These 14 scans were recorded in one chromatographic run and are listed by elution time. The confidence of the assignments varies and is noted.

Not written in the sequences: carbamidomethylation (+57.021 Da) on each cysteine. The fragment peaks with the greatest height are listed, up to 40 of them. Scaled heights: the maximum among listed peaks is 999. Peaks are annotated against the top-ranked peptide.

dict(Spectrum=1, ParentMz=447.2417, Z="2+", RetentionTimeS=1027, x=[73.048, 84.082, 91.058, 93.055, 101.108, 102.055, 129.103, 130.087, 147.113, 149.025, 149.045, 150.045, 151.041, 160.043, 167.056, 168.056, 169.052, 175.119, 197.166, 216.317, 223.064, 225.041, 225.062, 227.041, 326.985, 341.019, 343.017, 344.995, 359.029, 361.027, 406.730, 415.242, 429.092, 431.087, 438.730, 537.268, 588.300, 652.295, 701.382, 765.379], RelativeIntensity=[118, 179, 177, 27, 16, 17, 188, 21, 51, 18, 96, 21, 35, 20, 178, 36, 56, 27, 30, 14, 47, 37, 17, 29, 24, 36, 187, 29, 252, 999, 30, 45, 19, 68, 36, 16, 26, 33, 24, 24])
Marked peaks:
84.082  immonium K-NH3
101.108  a1
129.103  y1-H2O
130.087  y1-NH3
147.113  y1
415.242  prec-CH4SO++
438.730  prec-NH3++
537.268  y5
588.300  y6-CH4SO
652.295  y6
701.382  y7-CH4SO
765.379  y7
Candidate sequences:
* KLDAM[Oxidation]TAK (probable, 90%)

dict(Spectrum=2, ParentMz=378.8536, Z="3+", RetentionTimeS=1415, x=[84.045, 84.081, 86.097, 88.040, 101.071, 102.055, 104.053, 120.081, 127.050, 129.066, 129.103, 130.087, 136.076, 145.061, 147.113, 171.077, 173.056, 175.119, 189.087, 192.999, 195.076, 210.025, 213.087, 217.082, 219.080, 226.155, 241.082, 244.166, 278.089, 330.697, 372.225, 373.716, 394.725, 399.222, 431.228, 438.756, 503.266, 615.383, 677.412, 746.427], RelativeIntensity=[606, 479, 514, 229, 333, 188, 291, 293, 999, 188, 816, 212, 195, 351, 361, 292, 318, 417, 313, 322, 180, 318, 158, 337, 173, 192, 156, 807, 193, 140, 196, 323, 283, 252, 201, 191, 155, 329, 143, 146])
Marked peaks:
84.081  immonium K-NH3
88.040  immonium D
104.053  immonium M
129.103  y1-H2O
130.087  y1-NH3
145.061  a2
147.113  y1
173.056  b2
226.155  y2-H2O
244.166  y2
372.225  internal-GSKV
373.716  y7++
431.228  y8++
615.383  y6
746.427  y7
Candidate sequences:
* GDTDMGSKVPK (secure, 99%)

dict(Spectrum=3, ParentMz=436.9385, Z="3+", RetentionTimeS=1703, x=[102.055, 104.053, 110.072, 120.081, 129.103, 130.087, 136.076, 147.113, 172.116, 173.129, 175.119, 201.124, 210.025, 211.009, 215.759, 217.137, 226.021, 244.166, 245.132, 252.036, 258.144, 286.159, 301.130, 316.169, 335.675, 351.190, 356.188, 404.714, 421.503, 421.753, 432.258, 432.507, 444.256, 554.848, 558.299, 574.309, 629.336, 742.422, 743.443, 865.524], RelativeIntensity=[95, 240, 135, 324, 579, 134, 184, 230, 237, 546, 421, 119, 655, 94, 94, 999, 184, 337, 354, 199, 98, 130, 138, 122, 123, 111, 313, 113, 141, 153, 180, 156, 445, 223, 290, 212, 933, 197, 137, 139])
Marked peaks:
102.055  immonium E
129.103  y1-H2O
130.087  y1-NH3
147.113  y1
173.129  a2
201.124  b2
244.166  y2
554.848  y10++
Candidate sequences:
* TVERPAAIKVPK (probable, 90%)

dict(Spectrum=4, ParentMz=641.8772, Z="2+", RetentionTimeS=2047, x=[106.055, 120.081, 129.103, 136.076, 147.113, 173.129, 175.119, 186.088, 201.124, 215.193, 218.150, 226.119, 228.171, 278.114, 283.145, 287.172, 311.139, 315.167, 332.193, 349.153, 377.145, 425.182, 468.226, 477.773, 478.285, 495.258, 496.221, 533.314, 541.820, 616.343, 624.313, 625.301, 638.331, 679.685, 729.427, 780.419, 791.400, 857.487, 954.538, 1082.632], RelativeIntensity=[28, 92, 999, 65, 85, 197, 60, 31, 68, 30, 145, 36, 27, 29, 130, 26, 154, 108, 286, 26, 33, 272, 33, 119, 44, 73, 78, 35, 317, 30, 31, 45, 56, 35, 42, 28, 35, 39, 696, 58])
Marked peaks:
173.129  a2
175.119  y1
201.124  b2
477.773  y8++
541.820  y9++
616.343  y5
729.427  y6
857.487  y7
954.538  y8
1082.632  y9
Candidate sequences:
* TVKPQLQEIAR (secure, 99%)

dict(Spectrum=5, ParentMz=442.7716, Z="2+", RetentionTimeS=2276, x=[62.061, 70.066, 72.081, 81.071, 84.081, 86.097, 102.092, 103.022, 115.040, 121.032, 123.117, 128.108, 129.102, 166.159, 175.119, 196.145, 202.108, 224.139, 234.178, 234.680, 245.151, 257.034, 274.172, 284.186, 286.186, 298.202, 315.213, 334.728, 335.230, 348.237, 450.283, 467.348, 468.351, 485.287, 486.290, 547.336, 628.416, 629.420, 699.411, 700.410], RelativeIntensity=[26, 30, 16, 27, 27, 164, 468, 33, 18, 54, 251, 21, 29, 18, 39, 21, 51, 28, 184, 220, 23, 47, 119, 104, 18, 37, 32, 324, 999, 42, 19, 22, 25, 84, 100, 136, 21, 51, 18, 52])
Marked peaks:
70.066  immonium P
84.081  immonium K-NH3
86.097  immonium L/I
175.119  y1
274.172  y4++
286.186  y2-NH3
450.283  y3
547.336  y4
Candidate sequences:
* [Gln->pyro-Glu]-QLIPFKR (probable, 90%)

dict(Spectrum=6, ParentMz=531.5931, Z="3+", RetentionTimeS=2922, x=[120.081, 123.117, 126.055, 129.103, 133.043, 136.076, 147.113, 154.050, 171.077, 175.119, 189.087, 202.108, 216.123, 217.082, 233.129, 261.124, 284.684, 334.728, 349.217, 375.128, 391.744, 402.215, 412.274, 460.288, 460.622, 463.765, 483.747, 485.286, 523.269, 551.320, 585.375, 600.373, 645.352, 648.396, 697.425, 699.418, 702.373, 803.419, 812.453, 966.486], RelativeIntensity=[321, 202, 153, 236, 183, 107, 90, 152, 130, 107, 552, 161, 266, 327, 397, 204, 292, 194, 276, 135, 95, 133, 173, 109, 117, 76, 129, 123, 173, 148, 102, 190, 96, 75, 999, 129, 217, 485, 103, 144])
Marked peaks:
120.081  immonium F
129.103  y1-H2O
133.043  immonium C(cam)
147.113  y1
189.087  a2
217.082  b2
349.217  y6++
551.320  internal-PPDLK
600.373  y5
697.425  y6
812.453  y7
Candidate sequences:
* SETGFCVDPPDLKK (probable, 90%)

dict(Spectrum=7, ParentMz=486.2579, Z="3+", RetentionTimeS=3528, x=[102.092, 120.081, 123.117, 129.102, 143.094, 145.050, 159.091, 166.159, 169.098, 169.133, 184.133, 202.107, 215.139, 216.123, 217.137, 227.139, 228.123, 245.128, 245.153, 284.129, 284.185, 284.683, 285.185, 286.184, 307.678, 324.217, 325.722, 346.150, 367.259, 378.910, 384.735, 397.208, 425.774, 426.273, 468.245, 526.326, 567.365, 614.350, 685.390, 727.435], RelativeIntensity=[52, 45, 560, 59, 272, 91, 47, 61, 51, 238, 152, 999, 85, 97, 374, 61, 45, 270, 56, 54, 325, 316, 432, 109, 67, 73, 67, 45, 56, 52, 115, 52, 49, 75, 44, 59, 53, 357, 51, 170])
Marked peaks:
120.081  immonium F
129.102  y1-H2O
159.091  immonium W
215.139  a2
Candidate sequences:
* LEPAWTTLHFNK (uncertain, 60%)

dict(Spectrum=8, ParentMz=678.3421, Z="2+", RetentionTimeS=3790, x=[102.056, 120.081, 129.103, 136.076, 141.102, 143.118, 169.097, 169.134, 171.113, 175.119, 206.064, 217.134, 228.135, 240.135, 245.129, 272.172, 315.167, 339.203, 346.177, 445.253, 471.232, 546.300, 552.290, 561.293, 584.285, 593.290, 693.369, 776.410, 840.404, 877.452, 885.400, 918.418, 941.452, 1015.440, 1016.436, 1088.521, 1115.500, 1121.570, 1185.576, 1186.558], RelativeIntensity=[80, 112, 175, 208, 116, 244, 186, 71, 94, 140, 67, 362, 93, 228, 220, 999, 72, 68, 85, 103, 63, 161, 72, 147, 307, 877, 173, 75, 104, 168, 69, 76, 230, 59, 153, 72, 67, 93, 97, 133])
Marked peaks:
120.081  immonium F
143.118  a2
171.113  b2
175.119  y1
217.134  internal-PF-CO
245.129  internal-PF
315.167  internal-TGGV
346.177  internal-PFT
445.253  y5
471.232  y9++
546.300  y6
561.293  y11-CH4SO++
584.285  y11-H2O++
593.290  y11++
693.369  y7
776.410  y8-CH4SO
840.404  y8
877.452  y9-CH4SO
941.452  y9
1088.521  y10
1121.570  y11-CH4SO
1185.576  y11
Candidate sequences:
* AVPFTM[Oxidation]FTGGVGR (secure, 99%)

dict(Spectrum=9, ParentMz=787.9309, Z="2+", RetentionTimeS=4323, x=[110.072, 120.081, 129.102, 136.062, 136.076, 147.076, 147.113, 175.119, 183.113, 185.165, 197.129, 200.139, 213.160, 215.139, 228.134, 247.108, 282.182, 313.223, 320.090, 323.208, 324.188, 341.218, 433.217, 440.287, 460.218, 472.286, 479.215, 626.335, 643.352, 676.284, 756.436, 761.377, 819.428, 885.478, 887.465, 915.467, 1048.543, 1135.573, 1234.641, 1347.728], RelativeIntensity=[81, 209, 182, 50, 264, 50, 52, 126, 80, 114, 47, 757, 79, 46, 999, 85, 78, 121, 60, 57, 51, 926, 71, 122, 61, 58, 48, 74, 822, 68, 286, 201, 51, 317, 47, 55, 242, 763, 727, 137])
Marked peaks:
136.076  immonium Y
175.119  y1
185.165  internal-IV-CO
200.139  a2
213.160  internal-IV
228.134  b2
313.223  a3
323.208  b3-H2O
324.188  b3-NH3
341.218  b3
433.217  y4
440.287  b4
479.215  internal-VSYE
643.352  y6
756.436  y7
819.428  b7
885.478  y8
1048.543  y9
1135.573  y10
1234.641  y11
1347.728  y12
Candidate sequences:
* NLIVSYEIPISNGR (secure, 99%)

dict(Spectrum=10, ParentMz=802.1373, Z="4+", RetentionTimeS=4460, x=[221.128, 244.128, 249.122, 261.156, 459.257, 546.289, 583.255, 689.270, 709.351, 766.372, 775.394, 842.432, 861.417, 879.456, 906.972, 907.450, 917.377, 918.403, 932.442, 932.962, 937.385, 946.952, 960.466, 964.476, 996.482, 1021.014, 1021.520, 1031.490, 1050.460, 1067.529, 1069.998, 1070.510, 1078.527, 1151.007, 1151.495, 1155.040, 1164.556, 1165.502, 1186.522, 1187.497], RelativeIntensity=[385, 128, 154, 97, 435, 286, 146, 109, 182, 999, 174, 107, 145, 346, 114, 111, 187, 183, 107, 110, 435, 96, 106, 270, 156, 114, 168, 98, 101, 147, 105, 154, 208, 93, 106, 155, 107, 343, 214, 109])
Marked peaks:
221.128  a2
244.128  y2-NH3
249.122  b2
261.156  y2
459.257  y4
546.289  y5
583.255  b11++
709.351  y6
766.372  y7
842.432  y15++
879.456  y8
906.972  y16++
937.385  b9
946.952  b17++
964.476  y17++
996.482  b18++
1021.014  y18++
1021.520  y18++ isotope
1050.460  b10
1067.529  y10
1069.998  b19++
1078.527  y19++
1155.040  b21-H2O++
1165.502  b11
Candidate sequences:
* TFDKDGSGEIDLDELRTVM[Oxidation]TSLGYSPTNK (secure, 99%)

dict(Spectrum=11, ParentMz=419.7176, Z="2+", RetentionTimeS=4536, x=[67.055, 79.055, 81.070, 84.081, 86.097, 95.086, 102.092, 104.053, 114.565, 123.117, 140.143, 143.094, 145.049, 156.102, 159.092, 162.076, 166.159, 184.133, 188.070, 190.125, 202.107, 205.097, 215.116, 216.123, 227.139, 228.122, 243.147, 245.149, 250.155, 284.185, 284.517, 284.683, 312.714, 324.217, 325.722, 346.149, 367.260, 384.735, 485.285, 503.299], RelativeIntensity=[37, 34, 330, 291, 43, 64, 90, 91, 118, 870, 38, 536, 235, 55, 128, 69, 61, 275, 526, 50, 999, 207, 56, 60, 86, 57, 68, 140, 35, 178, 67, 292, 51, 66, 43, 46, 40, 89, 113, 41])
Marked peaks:
84.081  immonium K-NH3
86.097  immonium L/I
104.053  immonium M
159.092  immonium W
205.097  y1
243.147  b5-H2O++
485.285  b5-H2O
503.299  b5
Candidate sequences:
* KGLFGMW (probable, 90%)

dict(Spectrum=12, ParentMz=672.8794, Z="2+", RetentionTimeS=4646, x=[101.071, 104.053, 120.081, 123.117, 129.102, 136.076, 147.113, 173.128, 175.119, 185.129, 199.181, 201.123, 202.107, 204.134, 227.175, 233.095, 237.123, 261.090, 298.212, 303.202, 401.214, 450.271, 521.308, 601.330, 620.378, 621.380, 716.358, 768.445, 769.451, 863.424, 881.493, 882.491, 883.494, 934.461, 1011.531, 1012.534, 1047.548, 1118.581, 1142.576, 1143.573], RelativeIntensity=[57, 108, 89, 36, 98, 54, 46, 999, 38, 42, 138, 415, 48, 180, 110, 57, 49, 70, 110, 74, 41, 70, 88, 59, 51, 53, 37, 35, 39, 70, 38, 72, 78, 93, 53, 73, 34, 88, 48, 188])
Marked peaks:
120.081  immonium F
175.119  y1
199.181  a2
227.175  b2
298.212  b3
401.214  y3
601.330  y5
716.358  y6
863.424  y7
934.461  y8
1047.548  y9
1118.581  y10
Candidate sequences:
* LIALAFDSLPER (secure, 99%)

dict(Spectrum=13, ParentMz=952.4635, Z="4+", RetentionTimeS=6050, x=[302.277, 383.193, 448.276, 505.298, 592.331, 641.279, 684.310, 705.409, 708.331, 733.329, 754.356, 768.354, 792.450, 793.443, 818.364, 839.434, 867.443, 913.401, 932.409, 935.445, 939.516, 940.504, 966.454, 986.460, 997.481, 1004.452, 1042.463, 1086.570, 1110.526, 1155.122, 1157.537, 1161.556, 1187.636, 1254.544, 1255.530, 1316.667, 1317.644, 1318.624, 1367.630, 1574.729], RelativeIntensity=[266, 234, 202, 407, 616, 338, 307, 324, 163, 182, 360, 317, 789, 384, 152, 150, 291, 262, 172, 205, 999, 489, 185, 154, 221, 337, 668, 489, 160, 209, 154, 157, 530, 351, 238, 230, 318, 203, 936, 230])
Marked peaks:
383.193  internal-PAVD
448.276  y4
505.298  y5
592.331  y6
641.279  internal-PAVDEE
684.310  b12++
705.409  y7
768.354  b14++
792.450  y8
913.401  b8
939.516  y9
1004.452  b18++
1042.463  b9
1086.570  y10
1187.636  y11
1254.544  b11
1316.667  y12
1367.630  b12
Candidate sequences:
* GETNQFHVEPDLPAVDEELLEQETFFSLSGSITK (probable, 90%)

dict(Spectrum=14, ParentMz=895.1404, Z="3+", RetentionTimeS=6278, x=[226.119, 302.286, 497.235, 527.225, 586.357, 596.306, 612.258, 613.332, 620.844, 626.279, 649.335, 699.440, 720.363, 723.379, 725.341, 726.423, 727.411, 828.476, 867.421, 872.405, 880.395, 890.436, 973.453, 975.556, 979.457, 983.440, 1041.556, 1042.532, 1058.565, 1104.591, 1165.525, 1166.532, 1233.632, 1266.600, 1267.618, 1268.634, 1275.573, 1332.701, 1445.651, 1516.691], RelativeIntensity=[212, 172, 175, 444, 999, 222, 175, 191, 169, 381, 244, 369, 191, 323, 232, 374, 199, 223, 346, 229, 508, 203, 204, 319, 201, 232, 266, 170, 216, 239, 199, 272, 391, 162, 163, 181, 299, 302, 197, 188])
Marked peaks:
497.235  b5-NH3
527.225  internal-PDWQ
586.357  y5
596.306  b6-NH3
613.332  b6
699.440  y6
726.423  b7
828.476  y7
975.556  y8
1104.591  y9
1233.632  y10
1332.701  y11
Candidate sequences:
* QASVQVLPDWQVVEEFELPQLTK (probable, 90%)
Probable second peptide in the scan: AGYRDGFGASGSCEVDAVCATQSGTR [z=3] - y7 720.363, y8 880.395, y9 979.457, y11 1165.525

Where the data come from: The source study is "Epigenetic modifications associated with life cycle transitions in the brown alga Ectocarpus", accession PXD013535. The origin of the sample is Ectocarpus siliculosus. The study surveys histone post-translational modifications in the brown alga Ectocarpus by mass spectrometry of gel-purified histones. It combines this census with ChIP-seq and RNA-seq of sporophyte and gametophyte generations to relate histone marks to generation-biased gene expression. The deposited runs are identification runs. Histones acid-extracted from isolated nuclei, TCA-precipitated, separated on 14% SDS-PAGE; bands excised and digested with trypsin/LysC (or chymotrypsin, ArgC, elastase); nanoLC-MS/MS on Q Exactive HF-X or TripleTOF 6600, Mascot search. Experimental condition: strain: Ec32; material: histones from isolated nuclei; extract: acid-extracted histones, SDS-PAGE gel band, protease digest. The digesting enzyme was trypsin. Note that the data were acquired on Q Exactive HF-X with HCD fragmentation.